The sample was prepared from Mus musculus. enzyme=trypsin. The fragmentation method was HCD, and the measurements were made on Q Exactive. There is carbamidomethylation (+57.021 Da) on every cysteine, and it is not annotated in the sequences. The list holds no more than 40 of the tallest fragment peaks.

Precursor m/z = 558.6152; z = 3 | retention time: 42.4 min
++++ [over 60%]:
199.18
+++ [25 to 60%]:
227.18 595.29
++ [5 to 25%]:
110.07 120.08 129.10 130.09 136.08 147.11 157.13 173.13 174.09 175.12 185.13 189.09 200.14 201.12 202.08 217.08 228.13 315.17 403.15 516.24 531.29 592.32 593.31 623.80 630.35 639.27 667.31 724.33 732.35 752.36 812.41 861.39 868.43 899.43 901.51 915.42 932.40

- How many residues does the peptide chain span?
  15 residues long.

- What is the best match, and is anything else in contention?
  LLNSSNIAEHPGFM[Oxidation]K, 0.98

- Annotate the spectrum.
  199.18 (a2) | 595.29 (y5) | 227.18 (b2) | 202.08 (int NS) | 129.10 (y1-H2O) | 157.13 (int IA-CO) | 531.29 (y5-CH4SO) | 120.08 (imm. F) | 147.11 (y1) | 868.43 (y8-CH4SO) | 724.33 (y13^2) | 174.09 (int NS-CO) | 228.13 (int LN) | 185.13 (int IA) | 110.07 (imm. H) | 200.14 (int LN-CO) | 667.31 (y12^2) | 623.80 (y11^2) | 732.35 (y6) | 861.39 (y7) | 403.15 (int NSSN) | 315.17 (int LNS) | 130.09 (y1-NH3)

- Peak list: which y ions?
  y1, y5, y6, y7, y11, y12 and y13.

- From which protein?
  CCR4-NOT transcription complex subunit 10 (Cnot10, Q8BH15), residues 272 to 286.

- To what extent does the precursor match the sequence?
  The m/z should be 558.6154 in theory, so the error is -0.3 ppm.